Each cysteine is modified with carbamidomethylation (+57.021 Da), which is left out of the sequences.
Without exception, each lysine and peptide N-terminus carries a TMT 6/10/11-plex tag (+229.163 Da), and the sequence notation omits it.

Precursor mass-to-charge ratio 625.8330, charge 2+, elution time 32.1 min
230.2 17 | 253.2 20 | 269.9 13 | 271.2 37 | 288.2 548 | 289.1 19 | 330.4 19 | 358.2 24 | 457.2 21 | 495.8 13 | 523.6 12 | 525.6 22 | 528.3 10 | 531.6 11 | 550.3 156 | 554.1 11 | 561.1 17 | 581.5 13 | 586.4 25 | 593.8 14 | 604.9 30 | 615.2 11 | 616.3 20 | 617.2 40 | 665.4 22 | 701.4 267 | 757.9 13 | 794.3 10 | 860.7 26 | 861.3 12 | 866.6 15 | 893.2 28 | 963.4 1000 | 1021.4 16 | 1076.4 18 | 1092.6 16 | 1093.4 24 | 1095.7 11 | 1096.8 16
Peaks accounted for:
271.2  y_2-NH3
288.2  y_2
358.2  b_1
457.2  b_2
550.3  y_4
586.4  b_3
665.4  y_5
701.4  b_4
893.2  y_7
963.4  b_6
ID: QVEDFDLR (0.99)
Elemental formula: C52[13C]4H88N13[15N]O18; Theoretical neutral mass: 1249.6506 Da; Matched intensity: 81%; Bond coverage: 5 of 7; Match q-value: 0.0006; Source protein: E3 ISG15--protein ligase Herc6 (Herc6, F2Z461); Organism: Mus musculus; Observed mass: 1249.651 Da; Order taken from the database: F5-D6, L7-R8

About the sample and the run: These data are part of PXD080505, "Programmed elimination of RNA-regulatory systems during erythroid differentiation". Species in the dataset: Homo sapiens and Mus musculus. Experimental condition: material: sorted blood reticulocytes; method: TMT multiplexed, SPS-MS3 with FAIMS; fraction: BPRP fraction 08. Digestion of the proteins employed trypsin. Fragmentation was done with CID. Fragment m/z values are accurate only to about 0.5.